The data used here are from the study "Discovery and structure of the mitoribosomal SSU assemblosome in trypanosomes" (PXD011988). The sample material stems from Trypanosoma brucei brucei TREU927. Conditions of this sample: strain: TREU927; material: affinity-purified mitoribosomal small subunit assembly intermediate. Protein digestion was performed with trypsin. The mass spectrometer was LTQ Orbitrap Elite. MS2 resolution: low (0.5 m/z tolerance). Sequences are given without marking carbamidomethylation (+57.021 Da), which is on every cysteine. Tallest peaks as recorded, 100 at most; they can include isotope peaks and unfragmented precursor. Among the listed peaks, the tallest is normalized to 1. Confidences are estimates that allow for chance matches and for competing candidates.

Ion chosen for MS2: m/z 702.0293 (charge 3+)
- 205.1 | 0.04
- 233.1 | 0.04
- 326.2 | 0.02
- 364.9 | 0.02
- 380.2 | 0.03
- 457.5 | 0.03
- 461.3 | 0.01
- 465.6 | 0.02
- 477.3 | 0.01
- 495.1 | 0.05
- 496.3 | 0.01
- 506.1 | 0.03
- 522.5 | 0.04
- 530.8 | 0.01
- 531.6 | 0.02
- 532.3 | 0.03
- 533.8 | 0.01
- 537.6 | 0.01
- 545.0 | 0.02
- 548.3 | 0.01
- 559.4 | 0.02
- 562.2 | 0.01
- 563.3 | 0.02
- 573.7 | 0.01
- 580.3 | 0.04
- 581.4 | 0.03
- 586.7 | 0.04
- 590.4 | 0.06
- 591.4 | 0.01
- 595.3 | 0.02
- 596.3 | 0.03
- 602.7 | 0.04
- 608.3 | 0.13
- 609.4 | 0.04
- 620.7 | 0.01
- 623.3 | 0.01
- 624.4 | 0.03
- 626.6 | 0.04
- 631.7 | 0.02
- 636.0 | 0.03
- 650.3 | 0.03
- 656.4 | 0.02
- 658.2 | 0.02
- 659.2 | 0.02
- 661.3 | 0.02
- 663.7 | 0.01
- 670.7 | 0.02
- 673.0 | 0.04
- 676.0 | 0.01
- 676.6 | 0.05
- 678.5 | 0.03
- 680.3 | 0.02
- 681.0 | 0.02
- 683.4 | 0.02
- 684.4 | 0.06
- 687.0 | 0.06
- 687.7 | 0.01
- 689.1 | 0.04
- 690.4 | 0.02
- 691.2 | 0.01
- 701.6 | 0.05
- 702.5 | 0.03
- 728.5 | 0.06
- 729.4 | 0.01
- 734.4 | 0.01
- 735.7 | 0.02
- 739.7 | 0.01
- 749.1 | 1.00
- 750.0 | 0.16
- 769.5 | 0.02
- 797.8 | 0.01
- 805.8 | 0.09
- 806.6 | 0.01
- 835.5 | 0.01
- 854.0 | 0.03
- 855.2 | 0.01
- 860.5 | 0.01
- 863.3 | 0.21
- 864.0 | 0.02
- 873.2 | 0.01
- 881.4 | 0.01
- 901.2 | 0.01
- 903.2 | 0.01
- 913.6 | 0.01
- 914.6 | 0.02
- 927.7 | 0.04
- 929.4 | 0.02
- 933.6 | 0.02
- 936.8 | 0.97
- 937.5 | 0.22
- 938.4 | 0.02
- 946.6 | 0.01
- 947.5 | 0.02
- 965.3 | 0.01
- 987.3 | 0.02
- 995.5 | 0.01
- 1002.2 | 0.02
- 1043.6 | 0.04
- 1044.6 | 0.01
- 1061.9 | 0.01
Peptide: TMFDIPEVKPFAPTPQGTK
Conf.: 99%
Modifications: none
Precursor error: -2.4 ppm
Matched intensity: 53%
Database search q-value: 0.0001
Protein: RanBP2-type domain-containing protein (Tb10.70.1110, Q38B21)
Organism: Trypanosoma brucei
Observed mass: 2103.066 Da
Residues the ladder does not order: T1-M2, P6-E7, V8-K9, P10-K19
Peaks accounted for:
- 749.1: y14++
- 936.8: y17++
- 863.3: y16++
- 608.3: b5+
- 805.8: y15++
- 1043.6: y10+
- 233.1: b2+
- 609.4: b5+ isotope
- 205.1: a2+
- 636.0: y12++
- 380.2: b3+
- 1044.6: y10+ isotope